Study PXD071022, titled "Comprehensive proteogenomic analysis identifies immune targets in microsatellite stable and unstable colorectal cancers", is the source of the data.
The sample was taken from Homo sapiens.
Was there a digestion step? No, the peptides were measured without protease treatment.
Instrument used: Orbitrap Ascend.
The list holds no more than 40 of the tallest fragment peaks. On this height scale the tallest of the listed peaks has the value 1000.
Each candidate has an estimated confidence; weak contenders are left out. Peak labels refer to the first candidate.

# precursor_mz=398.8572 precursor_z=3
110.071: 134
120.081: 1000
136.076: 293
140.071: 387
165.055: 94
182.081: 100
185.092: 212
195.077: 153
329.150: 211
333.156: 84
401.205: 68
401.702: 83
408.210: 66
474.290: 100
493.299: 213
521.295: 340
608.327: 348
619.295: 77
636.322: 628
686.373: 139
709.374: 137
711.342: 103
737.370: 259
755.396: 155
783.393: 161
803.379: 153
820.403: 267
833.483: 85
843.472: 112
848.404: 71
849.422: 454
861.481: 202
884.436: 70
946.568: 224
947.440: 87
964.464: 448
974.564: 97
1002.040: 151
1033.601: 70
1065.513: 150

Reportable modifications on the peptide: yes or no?
No.

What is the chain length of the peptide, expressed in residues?
Peptide length = 9 residues.

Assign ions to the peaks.
y1 +Y 182.081, y2 +F 329.150, y7 964.464, y8 +T 1065.513, y7-NH3 947.440, b6-H2O 711.342, b7-H2O 848.404, internal RNH 408.210, internal LRNH 521.295, H immonium 110.071, F immonium 120.081, Y immonium 136.076

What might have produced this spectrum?
1) ETDLRNHFY (prob. 99%)

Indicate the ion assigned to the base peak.
You are looking at F immonium at m/z 120.081, which corresponds to the immonium ion of phenylalanine.

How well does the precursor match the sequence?
The calculated m/z is 398.8561, so the error is +2.7 ppm.

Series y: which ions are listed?
y1, y2, y7 and y8.

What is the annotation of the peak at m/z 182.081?
Ion y1 is the peak at m/z 182.081: the last residue (Y), charge 1+.